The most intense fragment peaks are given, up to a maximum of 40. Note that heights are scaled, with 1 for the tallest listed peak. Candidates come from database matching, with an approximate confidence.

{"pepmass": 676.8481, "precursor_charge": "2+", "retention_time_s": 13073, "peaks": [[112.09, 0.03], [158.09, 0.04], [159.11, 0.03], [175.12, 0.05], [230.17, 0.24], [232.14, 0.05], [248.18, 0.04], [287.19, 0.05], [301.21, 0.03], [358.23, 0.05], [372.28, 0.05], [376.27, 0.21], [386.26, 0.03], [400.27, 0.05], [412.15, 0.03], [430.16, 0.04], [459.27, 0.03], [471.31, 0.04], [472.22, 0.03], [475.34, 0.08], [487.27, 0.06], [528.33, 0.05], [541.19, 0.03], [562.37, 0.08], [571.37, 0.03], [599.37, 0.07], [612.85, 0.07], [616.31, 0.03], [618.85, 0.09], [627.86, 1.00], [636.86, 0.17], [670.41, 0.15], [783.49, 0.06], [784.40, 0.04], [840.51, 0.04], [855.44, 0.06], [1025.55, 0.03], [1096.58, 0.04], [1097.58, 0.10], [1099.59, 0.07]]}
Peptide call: (tmt)-GLAGAALGGGS(ph)GR - confident
Formula: C50[13C]4H95N17[15N]O20P
Calculated mass: 1351.6812 Da
Mass error: +0.3 ppm
Bonds covered: 10 of 12
Protein match: Ion transport domain-containing protein (CHLRE_03g153950v5, A0A2K3DVV6)
Protein positions: 1007-1019
Species: Chlamydomonas reinhardtii
Residues whose order the peaks leave open: G9-S11
Marked peaks: 627.86 (precursor-98^2+), 230.17 (whole tag), 670.41 (b_6), 599.37 (b_5), 783.49 (b_7), 855.44 (y_11-98), 175.12 (y_1), 232.14 (y_2), 372.28 (a_2), 287.19 (b_1), 528.33 (b_4), 400.27 (b_2), 784.40 (y_10-98), 158.09 (y_1-17), 471.31 (b_3), 840.51 (b_8), 112.09 (imm R-17), 571.37 (a_5), 472.22 (y_6-98)

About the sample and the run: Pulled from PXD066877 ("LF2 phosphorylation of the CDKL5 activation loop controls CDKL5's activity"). Sample organism: Chlamydomonas reinhardtii. Sample conditions: method: TMT 6-plex, Q Exactive Plus. The proteins underwent trypsin digestion. Fragmentation mode: HCD.